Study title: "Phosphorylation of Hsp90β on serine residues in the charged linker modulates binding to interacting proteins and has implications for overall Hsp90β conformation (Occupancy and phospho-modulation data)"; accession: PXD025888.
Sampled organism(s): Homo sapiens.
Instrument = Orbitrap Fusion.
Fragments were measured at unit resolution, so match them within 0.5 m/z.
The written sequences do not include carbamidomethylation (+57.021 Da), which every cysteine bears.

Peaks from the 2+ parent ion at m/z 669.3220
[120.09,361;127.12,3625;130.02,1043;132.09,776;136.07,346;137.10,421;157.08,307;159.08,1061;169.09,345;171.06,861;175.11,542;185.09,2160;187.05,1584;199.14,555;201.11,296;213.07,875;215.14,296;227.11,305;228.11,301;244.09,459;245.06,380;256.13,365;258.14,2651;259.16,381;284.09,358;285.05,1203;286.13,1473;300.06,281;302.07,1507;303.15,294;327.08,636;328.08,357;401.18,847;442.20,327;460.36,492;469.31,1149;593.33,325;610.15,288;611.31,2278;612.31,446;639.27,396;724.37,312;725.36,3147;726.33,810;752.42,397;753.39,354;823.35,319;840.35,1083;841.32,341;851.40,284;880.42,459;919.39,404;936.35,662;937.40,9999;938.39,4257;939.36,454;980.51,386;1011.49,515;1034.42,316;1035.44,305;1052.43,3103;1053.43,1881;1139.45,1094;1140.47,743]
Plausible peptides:
* VWDPDNPLTDR[Label:13C(6)15N(4)] | 99%
Chemical formula: C52[13C]6H86N12[15N]4O20
Theoretical neutral mass: 1336.6287 Da
Protein: Metastasis-associated protein MTA2 (MTA2, O94776)
Assigned peaks: 159.08 (Imm-W); 185.09 (y1); 258.14 (a2); 286.13 (b2); 300.06 (y2); 401.18 (y3 or b3); 469.31 (y8^2+); 593.33 (y5-18); 611.31 (y5); 612.31 (y5 13C); 725.36 (y6); 726.33 (y6 13C); 823.35 (y7-17); 840.35 (y7); 841.32 (y7 13C); 937.40 (y8); 938.39 (y8 13C); 1034.42 (y9-18); 1052.43 (y9); 1053.43 (y9 13C)